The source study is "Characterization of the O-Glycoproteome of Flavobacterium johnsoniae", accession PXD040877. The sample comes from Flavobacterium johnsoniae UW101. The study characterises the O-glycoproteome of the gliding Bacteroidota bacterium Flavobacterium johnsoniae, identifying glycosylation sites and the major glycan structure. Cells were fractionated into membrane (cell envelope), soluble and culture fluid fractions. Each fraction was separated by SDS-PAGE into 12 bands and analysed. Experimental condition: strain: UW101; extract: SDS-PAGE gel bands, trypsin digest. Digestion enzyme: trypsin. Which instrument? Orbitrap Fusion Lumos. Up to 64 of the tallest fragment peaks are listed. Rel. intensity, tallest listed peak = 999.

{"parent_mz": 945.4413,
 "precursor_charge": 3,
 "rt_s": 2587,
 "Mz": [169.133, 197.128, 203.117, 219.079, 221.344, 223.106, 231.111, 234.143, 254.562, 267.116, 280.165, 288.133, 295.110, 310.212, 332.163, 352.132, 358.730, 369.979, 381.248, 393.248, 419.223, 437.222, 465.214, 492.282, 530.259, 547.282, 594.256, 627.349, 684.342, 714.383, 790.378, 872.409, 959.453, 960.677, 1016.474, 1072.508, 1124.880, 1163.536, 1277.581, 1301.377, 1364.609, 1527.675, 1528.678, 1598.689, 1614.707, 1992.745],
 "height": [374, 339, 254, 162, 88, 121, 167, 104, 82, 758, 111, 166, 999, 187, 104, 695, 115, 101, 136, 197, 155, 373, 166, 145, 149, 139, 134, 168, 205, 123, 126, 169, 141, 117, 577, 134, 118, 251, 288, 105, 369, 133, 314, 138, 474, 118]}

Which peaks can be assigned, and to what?
m/z 234.143: y2
m/z 419.223: y4
m/z 547.282: y5
m/z 684.342: y6
m/z 872.409: y8
m/z 959.453: y9
m/z 1016.474: y10
m/z 1163.536: y11
m/z 1277.581: y12
m/z 1364.609: y13
m/z 1527.675: y14
m/z 1614.707: y15
m/z 1072.508: y20++
m/z 295.110: b2
m/z 352.132: b3
m/z 465.214: b4
m/z 594.256: b5
m/z 790.378: b7
m/z 530.259: y5-NH3
m/z 231.111: b2-CH4SO
m/z 288.133: b3-CH4SO
m/z 267.116: a2
m/z 437.222: a4
m/z 169.133: PV-CO internal
m/z 197.128: PV internal
m/z 219.079: AM[+15.9949] internal
m/z 310.212: PVI internal
m/z 332.163: IAM[+15.9949] internal
m/z 381.248: PVIA internal
m/z 627.349: PVIAM[+15.9949]V internal

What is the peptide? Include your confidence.
1) M[+15.9949]FGIEPVIAM[+15.9949]VSYSNFGSSTHQNASK (99%)

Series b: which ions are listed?
b2, b3, b4, b5 and b7.

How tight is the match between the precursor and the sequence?
The theoretical m/z is 945.4423, which gives an error of -1.1 ppm.

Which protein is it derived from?
Malate dehydrogenase (Oxaloacetate-decarboxylating) (NADP(+))., Phosphate acetyltransferase (Fjoh_1651, A5FJD9), residues 619 to 644; number of other genes with the same peptide: 1.

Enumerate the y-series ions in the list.
y2, y4, y5, y6, y8, y9, y10, y11, y12, y13, y14, y15 and y20.